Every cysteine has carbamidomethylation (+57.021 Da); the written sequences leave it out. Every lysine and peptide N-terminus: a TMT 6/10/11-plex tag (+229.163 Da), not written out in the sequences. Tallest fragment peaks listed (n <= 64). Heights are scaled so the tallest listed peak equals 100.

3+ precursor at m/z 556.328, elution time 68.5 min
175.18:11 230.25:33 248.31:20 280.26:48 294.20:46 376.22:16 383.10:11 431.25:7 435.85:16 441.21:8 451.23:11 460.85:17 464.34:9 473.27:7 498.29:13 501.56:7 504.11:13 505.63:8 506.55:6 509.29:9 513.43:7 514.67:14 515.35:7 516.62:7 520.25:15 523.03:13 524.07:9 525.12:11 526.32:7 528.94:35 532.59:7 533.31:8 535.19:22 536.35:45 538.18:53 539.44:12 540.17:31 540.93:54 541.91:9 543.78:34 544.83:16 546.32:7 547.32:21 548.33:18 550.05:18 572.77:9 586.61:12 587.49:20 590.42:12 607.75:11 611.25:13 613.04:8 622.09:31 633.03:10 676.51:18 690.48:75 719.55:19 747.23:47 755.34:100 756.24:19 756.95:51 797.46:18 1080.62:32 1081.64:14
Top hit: KPWWWHLR [near certain]
Elemental formula: C78[13C]8H121N19[15N]2O13
Calculated mass: 1665.9662 Da
Bond coverage: 6 of 7
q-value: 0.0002
Protein: Cystathionine beta-synthase (CBS, P35520)
Species: Homo sapiens
Observed mass: 1665.962 Da
Identified fragments: b6²⁺ 690.48 | y7²⁺ 540.93 | b7²⁺ 747.23 | b1²⁺ 294.20 | b4²⁺ 528.94 | y7 1080.62 | b5²⁺ 622.09 | b1 587.49 | y5 797.46 | b6³⁺ 460.85 | b3²⁺ 435.85 | y7+i 1081.64 | y4 611.25 | y1 175.18 | b5-H2O²⁺ 613.04

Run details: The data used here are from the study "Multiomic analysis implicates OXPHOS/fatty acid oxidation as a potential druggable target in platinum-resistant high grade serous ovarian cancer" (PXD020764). Material from Homo sapiens was analysed. Experimental condition: material: cells; health: high grade serous ovarian cancer; extract: acetyl-lysine peptide enrichment (acetylome); multiplexed conditions: cell line pairs (platinum-sensitive and resistant), carboplatin 8 h, 24 h or vehicle, plus bridge channel. Enzymatic digestion was performed using trypsin. Mass spectrometer Orbitrap Fusion, fragmentation CID. MS2 resolution: low (0.5 m/z tolerance).